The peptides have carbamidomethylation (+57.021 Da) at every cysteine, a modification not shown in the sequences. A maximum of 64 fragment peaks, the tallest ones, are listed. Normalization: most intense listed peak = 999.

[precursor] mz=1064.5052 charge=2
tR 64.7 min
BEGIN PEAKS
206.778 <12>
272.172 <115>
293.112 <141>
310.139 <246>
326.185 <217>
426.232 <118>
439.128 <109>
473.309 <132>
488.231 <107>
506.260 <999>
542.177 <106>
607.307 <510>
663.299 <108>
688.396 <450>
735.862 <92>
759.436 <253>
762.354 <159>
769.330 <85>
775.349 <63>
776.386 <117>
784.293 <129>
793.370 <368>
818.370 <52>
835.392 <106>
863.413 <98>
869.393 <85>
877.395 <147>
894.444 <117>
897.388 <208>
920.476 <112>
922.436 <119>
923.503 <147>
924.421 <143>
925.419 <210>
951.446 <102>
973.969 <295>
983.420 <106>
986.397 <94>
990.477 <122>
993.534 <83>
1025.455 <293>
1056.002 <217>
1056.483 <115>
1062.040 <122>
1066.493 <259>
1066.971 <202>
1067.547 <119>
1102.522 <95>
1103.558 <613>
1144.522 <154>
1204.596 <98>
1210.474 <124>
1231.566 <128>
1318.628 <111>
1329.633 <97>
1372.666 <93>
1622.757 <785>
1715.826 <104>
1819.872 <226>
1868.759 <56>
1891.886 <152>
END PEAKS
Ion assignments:
- 310.139: y2
- 506.260: y4
- 607.307: y5
- 793.370: y7
- 924.421: y8
- 1025.455: y9
- 663.299: b5
- 762.354: b6
- 877.395: b7
- 990.477: b8
- 1103.558: b9
- 1204.596: b10
- 1622.757: b14
- 973.969: b17++
- 293.112: y2-NH3
- 775.349: y7-H2O
- 1318.628: b11-NH3
- 1056.002: precursor-NH3++
- 426.232: int. TPVQ
Match: YSQHFVDLLTMGETPVQY (prob. 99%)
PTMs: none
Monoisotopic mass: 2126.9983 Da
Precursor error: -1.1 ppm
Matched intensity: 50%
Backbone bonds with an ion: 11 of 17
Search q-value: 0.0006
Measured neutral mass: 2126.996 Da
Termini: one end was not made by the enzyme

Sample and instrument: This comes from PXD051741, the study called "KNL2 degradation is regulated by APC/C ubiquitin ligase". Sample: Arabidopsis thaliana. Sample conditions: extract: IgG bead affinity purification, in-gel tryptic digest. The enzyme used for digestion was trypsin. Which instrument? maXis.